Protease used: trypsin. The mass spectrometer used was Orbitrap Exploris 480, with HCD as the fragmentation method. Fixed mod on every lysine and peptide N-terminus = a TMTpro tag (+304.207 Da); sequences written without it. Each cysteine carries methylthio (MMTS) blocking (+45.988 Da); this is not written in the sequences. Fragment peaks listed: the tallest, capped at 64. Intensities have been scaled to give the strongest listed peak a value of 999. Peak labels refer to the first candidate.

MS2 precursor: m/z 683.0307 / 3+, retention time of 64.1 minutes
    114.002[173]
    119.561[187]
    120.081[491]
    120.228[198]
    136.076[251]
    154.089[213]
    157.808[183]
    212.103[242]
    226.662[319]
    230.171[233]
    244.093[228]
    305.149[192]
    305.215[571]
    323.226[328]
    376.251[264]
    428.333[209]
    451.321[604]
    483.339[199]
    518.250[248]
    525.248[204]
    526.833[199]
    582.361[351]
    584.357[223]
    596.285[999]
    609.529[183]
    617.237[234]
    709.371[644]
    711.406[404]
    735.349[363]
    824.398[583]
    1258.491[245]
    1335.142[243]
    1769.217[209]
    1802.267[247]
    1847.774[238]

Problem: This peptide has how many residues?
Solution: It has 13 residues.

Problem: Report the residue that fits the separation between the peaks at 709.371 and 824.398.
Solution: The residue matching the gap of 115.027 is aspartate (D), residue mass 115.027.

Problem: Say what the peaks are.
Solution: [(451.321, "y1+ +K"), (582.361, "y2+ +M"), (711.406, "y3+ +E"), (376.251, "b1+ +A"), (525.248, "b2+ +C"), (596.285, "b3+ +A"), (709.371, "b4+ +L"), (824.398, "b5+ +D"), (305.215, "tag ion")]

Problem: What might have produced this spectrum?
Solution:
1. ACALDQTGLLEMK: confident, 99%

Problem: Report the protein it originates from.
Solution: Protein transport protein Sec23A (SEC23A, Q15436), residues 349 to 361; the same sequence is also encoded elsewhere (other genes: 1).